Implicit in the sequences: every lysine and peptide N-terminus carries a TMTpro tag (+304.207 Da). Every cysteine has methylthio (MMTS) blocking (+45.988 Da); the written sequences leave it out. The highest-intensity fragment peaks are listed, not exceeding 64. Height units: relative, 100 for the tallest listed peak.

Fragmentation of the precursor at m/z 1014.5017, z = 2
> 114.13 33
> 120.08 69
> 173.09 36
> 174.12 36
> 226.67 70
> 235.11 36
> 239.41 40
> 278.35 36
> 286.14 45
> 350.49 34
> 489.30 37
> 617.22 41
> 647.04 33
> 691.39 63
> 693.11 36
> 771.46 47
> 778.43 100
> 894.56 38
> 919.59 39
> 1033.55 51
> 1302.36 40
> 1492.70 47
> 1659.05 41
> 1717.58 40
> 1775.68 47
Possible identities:
1. TGLDSPTGIDFSDITAN | 0.60
Measured neutral mass: 2026.989 Da
Ion assignments: 778.43 [b5], 120.08 [imm(F)], 691.39 [b4], 1033.55 [b8], 286.14 [internal GLD]

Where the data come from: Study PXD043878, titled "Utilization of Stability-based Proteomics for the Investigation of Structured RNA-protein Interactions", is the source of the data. The sample was taken from Homo sapiens. The digesting enzyme was trypsin. Acquired on Orbitrap Exploris 480 with HCD.